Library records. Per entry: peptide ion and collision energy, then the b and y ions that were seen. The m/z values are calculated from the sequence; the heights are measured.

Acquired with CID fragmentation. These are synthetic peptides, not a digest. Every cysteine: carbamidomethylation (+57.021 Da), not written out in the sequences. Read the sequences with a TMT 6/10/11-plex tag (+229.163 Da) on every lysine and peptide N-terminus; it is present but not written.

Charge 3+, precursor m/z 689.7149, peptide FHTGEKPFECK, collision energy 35
  376.276   11 y1
  377.239   31 b1
  455.239   5 y5²⁺
  514.298   23 b2
  536.306   33 y2
  579.837   93 b6²⁺
  615.345   11 b3
  628.364   5 b7²⁺
  633.868   72 y6²⁺
  665.349   21 y3
  672.367   9 b4
  698.389   4 y7²⁺
  701.898   8 b8²⁺
  726.900   46 y8²⁺
  766.419   45 b9²⁺
  777.424   66 y9²⁺
  801.409   35 b5
  812.417   11 y4
  845.953   100 y10²⁺
  909.470   86 y5
  1158.667   6 b6
  1266.728   2 y6
  1452.792   1 y8
  1531.831   1 b9

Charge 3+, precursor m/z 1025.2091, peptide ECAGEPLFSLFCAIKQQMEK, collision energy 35
  359.213   18 b1
  376.276   36 y1
  505.318   9 y2
  519.243   9 b2
  590.281   18 b3
  625.371   18 y6²⁺
  636.359   18 y3
  647.302   18 b4
  681.913   27 y7²⁺
  717.431   9 y8²⁺
  764.417   9 y4
  776.345   73 b5
  797.446   27 y9²⁺
  870.981   18 y10²⁺
  892.476   27 y5
  927.523   18 y11²⁺
  971.039   27 y12²⁺
  986.481   27 b7
  1044.573   9 y13²⁺
  1091.576   36 b15²⁺
  1101.115   9 y14²⁺
  1133.550   18 b8
  1149.641   100 y15²⁺
  1155.605   18 b16²⁺
  1214.163   9 y16²⁺
  1219.634   18 b17²⁺
  1220.582   18 b9
  1242.673   27 y17²⁺
  1249.734   36 y6
  1278.192   9 y18²⁺
  1349.676   36 b19²⁺
  1358.207   18 y19²⁺
  1362.818   9 y7
  1593.886   18 y9

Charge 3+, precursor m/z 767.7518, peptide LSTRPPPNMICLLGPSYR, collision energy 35
  338.182   2 y2
  343.254   13 b1
  344.221   21 b4²⁺
  392.748   1 b5²⁺
  425.214   1 y3
  430.286   9 b2
  441.274   3 b6²⁺
  489.800   7 b7²⁺
  522.267   14 y4
  531.334   13 b3
  539.789   3 y9²⁺
  546.822   14 b8²⁺
  579.289   59 y5
  605.310   3 y10²⁺
  612.342   23 b9²⁺
  662.331   5 y11²⁺
  668.884   38 b10²⁺
  687.435   28 b4
  692.373   40 y6
  710.857   6 y12²⁺
  748.899   95 b11²⁺
  759.384   28 y13²⁺
  784.488   4 b5
  805.457   100 y7
  807.910   32 y14²⁺
  861.983   79 b13²⁺
  881.541   3 b6
  885.961   8 y15²⁺
  890.494   64 b14²⁺
  936.485   8 y16²⁺
  939.021   5 b15²⁺
  965.487   53 y8
  978.593   1 b7
  980.001   68 y17²⁺
  982.537   9 b16²⁺
  1064.068   26 b17²⁺
  1078.571   23 y9
  1092.636   3 b8
  1209.612   5 y10
  1223.677   2 b9
  1323.655   3 y11
  1336.761   4 b10
  1420.708   6 y12
  1517.760   1 y13
  1614.813   11 y14
  1779.981   1 b14